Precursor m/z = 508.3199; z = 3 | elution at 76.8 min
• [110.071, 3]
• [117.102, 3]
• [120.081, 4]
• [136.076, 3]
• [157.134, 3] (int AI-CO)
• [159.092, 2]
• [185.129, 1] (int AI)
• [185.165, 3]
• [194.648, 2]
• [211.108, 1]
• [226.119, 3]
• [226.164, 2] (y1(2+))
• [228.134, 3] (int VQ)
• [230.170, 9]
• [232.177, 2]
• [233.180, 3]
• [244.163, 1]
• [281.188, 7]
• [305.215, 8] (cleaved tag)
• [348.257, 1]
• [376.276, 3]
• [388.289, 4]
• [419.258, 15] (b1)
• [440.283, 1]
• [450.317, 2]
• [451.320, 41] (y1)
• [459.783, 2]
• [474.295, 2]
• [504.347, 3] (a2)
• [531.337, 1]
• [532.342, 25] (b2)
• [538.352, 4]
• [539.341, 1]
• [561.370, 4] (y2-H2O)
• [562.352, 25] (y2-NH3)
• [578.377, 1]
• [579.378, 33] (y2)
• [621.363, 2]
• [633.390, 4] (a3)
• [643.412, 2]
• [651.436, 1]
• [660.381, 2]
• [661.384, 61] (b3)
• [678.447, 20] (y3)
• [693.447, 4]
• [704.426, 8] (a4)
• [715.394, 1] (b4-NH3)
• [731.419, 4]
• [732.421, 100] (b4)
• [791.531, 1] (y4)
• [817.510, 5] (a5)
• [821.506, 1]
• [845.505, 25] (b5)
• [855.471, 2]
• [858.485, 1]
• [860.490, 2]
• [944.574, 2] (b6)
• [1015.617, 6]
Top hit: [TMTpro]-NLEAIVQK[TMTpro]
ID confidence: near certain
Species: Rattus norvegicus | Precursor neutral mass: 1521.938 Da | Stretches of unproven order: none

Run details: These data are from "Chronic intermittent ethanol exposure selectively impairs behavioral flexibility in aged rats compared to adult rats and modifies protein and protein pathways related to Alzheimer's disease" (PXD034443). The sample was sourced from Rattus norvegicus. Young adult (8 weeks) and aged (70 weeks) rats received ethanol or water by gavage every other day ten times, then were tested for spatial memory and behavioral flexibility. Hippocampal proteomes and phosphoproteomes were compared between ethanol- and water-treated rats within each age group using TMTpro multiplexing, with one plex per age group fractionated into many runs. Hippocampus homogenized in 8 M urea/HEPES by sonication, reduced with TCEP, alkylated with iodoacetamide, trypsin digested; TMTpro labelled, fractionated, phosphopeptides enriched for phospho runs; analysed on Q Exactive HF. Experimental condition: material: hippocampus; time: young adult (8 weeks old at start); tmt mix: ethanol gavage and water gavage rats; fraction: 8. Protein cleavage by trypsin. The mass spectrometer used for acquisition was Q Exactive HF.